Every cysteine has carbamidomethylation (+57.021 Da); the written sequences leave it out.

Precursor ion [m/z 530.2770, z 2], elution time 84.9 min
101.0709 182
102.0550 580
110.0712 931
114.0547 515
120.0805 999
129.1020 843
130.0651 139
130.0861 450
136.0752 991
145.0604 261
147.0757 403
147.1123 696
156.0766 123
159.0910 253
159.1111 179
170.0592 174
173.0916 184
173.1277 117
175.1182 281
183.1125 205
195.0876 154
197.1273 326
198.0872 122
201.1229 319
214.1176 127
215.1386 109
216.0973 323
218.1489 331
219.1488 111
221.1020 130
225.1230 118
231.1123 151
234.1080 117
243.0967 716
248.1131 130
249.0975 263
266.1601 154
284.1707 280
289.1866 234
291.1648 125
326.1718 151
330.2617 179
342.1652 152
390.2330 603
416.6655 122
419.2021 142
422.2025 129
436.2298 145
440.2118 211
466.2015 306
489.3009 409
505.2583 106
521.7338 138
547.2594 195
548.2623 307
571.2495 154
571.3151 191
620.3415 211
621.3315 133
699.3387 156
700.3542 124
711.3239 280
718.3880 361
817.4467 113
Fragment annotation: 147.1123 is y1 +K, 218.1489 is y2 +A, 289.1866 is y3 +A, 390.2330 is y4 +T, 489.3009 is y5 +V, 620.3415 is y6 +M, 225.1230 is b2 +(-17.03)-QL, 326.1718 is b3 +T, 440.2118 is b4 +N, 571.2495 is b5 +M, 129.1020 is y1-H2O, 130.0861 is y1-NH3, 201.1229 is y2-NH3, 422.2025 is b4-H2O, 197.1273 is a2, 101.0709 is imm. Q
Sequence: (-17.03)-QLTNMVTAAK (99%)
Molecular formula: C45H78N12O15S; Calculated mass: 1058.5430 Da; Error: -3.4 ppm; Intensity explained: 30%; Bond coverage: 8 of 9; Protein: 5-methyltetrahydropteroyltriglutamate--homocysteine S-methyltransferase (DASC09_046730, A0AAV5QT74); Protein positions: 748-757; Neutral mass: 1058.539 Da

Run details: Digested with trypsin. The spectra come from Q Exactive, and fragmentation was by HCD.